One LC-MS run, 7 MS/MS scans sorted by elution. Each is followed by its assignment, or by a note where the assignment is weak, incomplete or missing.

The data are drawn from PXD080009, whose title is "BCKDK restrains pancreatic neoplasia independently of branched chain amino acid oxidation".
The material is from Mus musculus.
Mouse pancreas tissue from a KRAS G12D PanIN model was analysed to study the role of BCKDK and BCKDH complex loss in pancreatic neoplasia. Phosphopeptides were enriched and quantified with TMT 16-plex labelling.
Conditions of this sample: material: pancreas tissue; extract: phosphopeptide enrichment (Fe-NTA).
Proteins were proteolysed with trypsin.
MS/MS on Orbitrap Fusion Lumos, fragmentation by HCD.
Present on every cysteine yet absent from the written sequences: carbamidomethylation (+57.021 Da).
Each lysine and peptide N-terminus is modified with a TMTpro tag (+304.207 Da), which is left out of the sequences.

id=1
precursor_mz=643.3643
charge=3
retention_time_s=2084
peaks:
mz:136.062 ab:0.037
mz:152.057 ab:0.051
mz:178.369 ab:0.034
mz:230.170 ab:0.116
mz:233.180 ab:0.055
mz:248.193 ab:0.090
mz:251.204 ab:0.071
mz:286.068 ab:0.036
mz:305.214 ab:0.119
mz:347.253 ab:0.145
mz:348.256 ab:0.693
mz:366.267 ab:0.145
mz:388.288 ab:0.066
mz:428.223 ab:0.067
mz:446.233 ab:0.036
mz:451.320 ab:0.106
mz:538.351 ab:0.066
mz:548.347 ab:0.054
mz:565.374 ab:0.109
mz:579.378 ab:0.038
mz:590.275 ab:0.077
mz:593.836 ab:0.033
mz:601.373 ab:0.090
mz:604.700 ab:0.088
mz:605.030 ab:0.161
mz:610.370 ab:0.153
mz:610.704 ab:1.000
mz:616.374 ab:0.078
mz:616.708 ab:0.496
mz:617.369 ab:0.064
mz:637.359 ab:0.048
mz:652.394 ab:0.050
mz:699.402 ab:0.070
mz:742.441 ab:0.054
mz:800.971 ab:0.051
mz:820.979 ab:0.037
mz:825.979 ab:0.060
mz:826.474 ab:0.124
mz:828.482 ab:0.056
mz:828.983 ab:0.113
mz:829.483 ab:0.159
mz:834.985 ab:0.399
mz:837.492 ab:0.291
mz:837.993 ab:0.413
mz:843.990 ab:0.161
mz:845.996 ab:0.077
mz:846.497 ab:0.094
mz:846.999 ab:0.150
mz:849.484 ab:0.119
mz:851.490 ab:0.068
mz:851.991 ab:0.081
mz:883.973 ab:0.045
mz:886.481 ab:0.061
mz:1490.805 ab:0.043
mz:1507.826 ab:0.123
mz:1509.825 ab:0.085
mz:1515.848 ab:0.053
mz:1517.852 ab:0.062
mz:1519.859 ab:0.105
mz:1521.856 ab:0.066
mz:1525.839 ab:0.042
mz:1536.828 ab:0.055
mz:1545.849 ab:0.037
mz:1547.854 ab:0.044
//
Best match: SRS(ph)KENSK, probability 90%; S(ph)RSKENSK, probability 5%
Localization is not certain.
PTMs: phosphorylation on S3; Error: +0.0 ppm; Organism: Mus musculus; Observed mass: 1927.071 Da
Annotated peaks, assuming the first:
cleaved tag: 305.214
y1: 451.320
y2: 538.351
b2: 548.347
p-98(3+): 610.704
b3-98: 617.369
p-18(3+): 637.359
y3: 652.394
y7: 1536.828

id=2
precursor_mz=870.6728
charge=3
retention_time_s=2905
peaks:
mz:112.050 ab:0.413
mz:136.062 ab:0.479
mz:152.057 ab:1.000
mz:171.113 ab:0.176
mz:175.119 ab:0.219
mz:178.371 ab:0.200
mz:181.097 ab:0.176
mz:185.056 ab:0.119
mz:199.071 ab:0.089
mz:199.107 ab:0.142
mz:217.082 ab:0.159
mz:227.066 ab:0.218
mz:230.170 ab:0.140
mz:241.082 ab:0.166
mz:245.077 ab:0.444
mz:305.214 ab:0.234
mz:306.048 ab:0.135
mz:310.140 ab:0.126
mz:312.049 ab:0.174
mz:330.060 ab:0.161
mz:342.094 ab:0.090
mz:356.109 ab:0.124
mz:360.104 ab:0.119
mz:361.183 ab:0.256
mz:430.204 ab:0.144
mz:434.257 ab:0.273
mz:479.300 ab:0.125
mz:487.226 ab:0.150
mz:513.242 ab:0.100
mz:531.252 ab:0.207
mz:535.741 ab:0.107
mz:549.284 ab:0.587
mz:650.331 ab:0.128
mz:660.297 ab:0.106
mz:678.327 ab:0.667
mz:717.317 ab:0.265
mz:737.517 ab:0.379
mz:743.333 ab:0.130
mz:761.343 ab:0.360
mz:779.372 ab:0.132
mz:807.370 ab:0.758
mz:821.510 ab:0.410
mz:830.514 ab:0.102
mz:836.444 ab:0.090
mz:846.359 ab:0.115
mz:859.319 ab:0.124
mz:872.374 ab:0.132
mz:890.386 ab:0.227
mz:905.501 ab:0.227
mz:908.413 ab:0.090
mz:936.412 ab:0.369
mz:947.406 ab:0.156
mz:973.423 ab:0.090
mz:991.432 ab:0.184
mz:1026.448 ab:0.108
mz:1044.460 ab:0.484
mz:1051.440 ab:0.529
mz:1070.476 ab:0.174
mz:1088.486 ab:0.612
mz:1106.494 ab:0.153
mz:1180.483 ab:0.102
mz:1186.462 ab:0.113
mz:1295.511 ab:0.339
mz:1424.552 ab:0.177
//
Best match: EDEEEDEDEPTETETS(ph)GER, probability 95%
PTMs: phosphorylation on S16; Error: -0.8 ppm; Organism: Mus musculus; Observed mass: 2608.997 Da
Annotated peaks:
int. PT-28: 171.113
y1: 175.119
y3(2+): 181.097
int. PT: 199.107
int. DE-28: 217.082
int. DE-18: 227.066
int. DE: 245.077
cleaved tag: 305.214
int. DED-18: 342.094
int. DED: 360.104
y3: 361.183
y4-98: 430.204
b1: 434.257
y5-98: 531.252
b2: 549.284
a3: 650.331
y6-98: 660.297
b3: 678.327
y7-98: 761.343
a4: 779.372
b4: 807.370
y7: 859.319
y8-98: 890.386
a5: 908.413
b5: 936.412
y9-98: 991.432
b6: 1051.440
y10-98: 1088.486
b7: 1180.483
y10: 1186.462
b8: 1295.511
b9: 1424.552

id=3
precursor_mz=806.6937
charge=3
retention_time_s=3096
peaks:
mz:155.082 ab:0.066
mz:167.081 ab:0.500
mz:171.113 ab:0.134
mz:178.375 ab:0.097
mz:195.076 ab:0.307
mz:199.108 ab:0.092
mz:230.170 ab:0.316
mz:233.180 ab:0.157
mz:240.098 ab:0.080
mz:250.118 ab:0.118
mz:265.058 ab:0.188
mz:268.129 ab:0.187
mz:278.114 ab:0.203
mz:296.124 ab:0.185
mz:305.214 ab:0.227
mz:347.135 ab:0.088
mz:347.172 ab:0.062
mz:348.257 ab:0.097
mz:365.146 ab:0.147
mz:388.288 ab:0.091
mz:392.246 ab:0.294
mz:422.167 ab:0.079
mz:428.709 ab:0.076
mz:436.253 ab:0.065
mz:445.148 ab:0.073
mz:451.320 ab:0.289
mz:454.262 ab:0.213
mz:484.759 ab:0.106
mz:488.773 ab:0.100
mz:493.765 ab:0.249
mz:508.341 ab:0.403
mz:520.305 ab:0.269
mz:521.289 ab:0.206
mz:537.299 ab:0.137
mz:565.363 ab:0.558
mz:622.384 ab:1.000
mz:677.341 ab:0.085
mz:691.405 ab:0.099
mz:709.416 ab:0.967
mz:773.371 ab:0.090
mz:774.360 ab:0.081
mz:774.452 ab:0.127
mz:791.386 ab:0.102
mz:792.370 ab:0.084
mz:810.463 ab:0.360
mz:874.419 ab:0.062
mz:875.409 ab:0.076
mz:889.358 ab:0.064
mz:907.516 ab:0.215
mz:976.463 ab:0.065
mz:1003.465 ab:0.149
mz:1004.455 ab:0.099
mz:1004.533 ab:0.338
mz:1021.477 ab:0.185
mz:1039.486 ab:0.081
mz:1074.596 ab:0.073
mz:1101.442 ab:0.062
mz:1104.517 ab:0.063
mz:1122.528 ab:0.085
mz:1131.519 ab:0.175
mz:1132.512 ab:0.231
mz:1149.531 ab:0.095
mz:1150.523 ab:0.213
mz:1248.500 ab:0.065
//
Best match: SQS(ph)SDTEQPS(ph)PTSGGGK, probability 45%; SQSS(ph)DTEQPS(ph)PTSGGGK, probability 45%; SQSSDT(ph)EQPS(ph)PTSGGGK, probability 10%
Localization is not certain.
Organism: Mus musculus; Observed mass: 2417.059 Da
Annotated peaks, assuming the first:
int. PT-28: 171.113
int. PT: 199.108
int. PS(ph): 265.058
cleaved tag: 305.214
b1: 392.246
y1: 451.320
y7(2+): 454.262
y8-98(2+): 488.773
y2: 508.341
b2: 520.305
y9-98(2+): 537.299
y3: 565.363
y4: 622.384
y5-18: 691.405
y5: 709.416
b5-98: 791.386
y6: 810.463
b5: 889.358
y7: 907.516
b7-98: 1021.477
b7-18: 1101.442
b8-98: 1149.531

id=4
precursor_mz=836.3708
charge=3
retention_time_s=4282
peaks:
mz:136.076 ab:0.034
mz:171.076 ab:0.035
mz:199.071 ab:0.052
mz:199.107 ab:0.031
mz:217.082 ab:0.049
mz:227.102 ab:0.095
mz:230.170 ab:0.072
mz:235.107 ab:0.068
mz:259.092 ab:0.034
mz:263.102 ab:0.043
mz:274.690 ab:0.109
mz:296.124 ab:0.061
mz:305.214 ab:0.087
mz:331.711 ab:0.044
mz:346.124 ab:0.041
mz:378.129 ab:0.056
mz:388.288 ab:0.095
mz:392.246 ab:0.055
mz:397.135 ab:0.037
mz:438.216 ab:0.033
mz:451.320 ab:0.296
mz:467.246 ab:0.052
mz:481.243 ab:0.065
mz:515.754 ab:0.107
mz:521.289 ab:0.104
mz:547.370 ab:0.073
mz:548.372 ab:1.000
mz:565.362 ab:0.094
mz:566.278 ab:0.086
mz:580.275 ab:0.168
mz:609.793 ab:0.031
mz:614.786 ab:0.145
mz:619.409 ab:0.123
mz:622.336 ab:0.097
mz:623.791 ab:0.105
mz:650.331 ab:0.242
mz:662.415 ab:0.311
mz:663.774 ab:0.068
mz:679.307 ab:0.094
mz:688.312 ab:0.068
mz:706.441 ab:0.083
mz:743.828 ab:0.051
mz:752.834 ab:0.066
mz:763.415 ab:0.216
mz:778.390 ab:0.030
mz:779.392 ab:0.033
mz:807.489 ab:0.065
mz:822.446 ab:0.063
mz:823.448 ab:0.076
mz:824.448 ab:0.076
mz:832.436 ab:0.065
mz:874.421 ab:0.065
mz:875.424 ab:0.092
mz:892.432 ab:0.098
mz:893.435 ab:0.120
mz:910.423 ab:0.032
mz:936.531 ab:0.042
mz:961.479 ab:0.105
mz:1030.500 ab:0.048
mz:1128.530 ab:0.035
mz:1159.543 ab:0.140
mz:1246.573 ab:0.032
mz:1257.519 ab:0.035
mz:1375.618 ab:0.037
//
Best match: SEEIS(ph)ES(ph)ESEETSAPK, probability 75%; SEEIS(ph)ESES(ph)EETSAPK, probability 25%
Localization is not certain.
Organism: Mus musculus; Observed mass: 2506.091 Da
Annotated peaks, assuming the first:
int. ES-18: 199.071
int. ES: 217.082
int. EE: 259.092
y2(2+): 274.690
cleaved tag: 305.214
int. ESE: 346.124
b1: 392.246
y1: 451.320
b2: 521.289
y2: 548.372
y3: 619.409
a3: 622.336
b3: 650.331
y4: 706.441
b4: 763.415
y5: 807.489
b5-98: 832.436
y6: 936.531
b6-98: 961.479
b8-98: 1257.519

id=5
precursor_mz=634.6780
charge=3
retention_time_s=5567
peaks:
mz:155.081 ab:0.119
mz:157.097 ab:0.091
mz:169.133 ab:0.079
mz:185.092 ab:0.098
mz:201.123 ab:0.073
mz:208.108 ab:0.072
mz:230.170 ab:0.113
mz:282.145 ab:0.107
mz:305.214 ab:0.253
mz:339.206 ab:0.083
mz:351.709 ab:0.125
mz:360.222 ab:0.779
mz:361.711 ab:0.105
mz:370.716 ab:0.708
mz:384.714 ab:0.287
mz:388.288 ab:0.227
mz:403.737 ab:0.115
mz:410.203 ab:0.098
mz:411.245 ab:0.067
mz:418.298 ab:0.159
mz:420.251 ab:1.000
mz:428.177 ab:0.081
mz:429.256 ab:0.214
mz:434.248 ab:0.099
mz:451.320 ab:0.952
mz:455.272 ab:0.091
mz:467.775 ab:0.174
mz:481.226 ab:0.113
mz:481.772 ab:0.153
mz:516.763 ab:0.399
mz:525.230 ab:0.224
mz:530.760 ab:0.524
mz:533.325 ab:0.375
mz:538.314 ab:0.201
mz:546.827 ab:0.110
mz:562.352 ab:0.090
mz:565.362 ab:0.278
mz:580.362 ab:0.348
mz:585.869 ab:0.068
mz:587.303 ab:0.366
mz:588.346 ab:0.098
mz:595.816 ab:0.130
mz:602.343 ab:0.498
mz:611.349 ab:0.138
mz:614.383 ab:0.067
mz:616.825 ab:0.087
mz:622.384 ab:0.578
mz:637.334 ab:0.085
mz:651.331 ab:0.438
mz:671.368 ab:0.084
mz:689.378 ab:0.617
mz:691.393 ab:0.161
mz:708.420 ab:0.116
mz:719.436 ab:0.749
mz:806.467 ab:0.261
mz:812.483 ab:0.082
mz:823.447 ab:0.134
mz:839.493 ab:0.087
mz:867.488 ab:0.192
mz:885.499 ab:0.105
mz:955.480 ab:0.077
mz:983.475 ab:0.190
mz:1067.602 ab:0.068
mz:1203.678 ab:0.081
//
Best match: LDSS(ph)PVLSPGNK, probability 60%; LDS(ph)SPVLSPGNK, probability 35%
Localization is not certain.
Organism: Mus musculus; Observed mass: 1901.012 Da
Annotated peaks, assuming the first:
cleaved tag: 305.214
y4-17(2+): 351.709
y4(2+): 360.222
y5(2+): 403.737
b1: 418.298
y1: 451.320
b2: 533.325
y2: 565.362
b3-18: 602.343
y3: 622.384
b4-98: 689.378
y4: 719.436
y5: 806.467
b6-98: 885.499
a6: 955.480
b6: 983.475

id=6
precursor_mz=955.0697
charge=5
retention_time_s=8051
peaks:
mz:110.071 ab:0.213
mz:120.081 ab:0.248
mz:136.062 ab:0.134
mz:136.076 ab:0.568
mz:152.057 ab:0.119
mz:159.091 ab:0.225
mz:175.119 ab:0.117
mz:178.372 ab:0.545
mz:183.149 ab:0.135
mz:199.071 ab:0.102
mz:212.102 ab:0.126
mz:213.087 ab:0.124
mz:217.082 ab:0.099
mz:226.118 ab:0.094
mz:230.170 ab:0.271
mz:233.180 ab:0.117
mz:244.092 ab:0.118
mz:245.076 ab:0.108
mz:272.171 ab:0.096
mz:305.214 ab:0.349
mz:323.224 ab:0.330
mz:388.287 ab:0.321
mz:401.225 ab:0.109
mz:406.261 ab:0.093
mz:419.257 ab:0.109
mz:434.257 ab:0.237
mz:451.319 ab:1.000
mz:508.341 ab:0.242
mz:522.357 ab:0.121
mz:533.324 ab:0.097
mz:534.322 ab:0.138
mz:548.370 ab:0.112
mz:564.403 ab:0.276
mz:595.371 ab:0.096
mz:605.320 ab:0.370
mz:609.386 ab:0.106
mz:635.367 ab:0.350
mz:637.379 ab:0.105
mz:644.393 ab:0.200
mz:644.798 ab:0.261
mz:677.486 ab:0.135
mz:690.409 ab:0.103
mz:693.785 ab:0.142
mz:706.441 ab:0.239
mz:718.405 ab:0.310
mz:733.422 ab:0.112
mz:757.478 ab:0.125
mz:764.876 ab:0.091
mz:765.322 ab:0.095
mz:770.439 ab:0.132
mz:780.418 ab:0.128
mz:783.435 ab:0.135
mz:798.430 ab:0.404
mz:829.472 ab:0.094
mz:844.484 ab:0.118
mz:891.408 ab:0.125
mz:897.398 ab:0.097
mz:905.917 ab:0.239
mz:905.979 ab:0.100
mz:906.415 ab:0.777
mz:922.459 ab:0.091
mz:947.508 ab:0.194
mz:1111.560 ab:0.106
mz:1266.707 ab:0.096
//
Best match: NEGITQPLPDSPKPM(ox)GTDQAIDALSSDFTCSS(ph)PTGK, probability 30%; NEGITQPLPDS(ph)PKPM(ox)GTDQAIDALSSDFTCSSPTGK, probability 10%; NEGITQPLPDSPKPM(ox)GTDQAIDALSSDFTCS(ph)SPTGK, probability 5%
Localization is not certain.
Observed mass: 4770.312 Da
Annotated peaks, assuming the first:
imm. F: 120.081
cleaved tag: 305.214
b1: 419.257
y1: 451.319
y2: 508.341
b3: 605.320
y3: 609.386
a4: 690.409
y4: 706.441
b4: 718.405
int. PDSPK: 829.472
b6: 947.508

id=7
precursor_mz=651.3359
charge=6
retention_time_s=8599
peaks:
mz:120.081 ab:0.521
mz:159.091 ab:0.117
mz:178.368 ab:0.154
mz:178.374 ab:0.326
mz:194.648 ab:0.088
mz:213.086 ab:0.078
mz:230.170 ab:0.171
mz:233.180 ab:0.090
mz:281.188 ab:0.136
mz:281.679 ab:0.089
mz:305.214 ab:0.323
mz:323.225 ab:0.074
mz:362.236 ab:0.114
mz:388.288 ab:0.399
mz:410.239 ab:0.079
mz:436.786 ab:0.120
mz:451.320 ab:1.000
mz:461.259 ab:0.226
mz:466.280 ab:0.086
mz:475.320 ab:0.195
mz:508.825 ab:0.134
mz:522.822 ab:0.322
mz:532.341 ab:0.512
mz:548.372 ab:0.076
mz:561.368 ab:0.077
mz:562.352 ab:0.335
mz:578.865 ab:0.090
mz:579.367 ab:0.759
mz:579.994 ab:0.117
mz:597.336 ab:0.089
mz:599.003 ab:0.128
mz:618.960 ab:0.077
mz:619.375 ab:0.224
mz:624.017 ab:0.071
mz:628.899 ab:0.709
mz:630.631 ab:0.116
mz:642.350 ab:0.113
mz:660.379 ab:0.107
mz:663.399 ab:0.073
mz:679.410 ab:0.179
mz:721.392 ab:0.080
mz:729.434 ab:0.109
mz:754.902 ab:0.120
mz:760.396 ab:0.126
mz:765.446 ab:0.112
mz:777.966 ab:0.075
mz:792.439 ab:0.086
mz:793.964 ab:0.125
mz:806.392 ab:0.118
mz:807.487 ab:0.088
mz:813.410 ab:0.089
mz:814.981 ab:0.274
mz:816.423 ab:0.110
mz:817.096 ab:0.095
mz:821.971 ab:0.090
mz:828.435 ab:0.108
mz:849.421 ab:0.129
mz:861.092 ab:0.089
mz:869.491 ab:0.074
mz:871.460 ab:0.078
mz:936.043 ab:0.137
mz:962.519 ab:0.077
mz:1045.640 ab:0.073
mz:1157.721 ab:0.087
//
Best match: RLEDLLIVIS(ph)DS(ph)DGEETKEENGLQK, probability 35%; RLEDLLIVISDS(ph)DGEET(ph)KEENGLQK, probability 15%; RLEDLLIVIS(ph)DSDGEET(ph)KEENGLQK, probability 10%
Localization is not certain.
Observed mass: 3901.972 Da
Annotated peaks, assuming the first:
y2-17(2+): 281.679
cleaved tag: 305.214
y1: 451.320
b5(2+): 466.280
b6(2+): 522.822
y2-18: 561.368
y2-17: 562.352
b7(2+): 579.367
b8(2+): 628.899
int. ETK: 663.399
int. EETK: 792.439
b7: 1157.721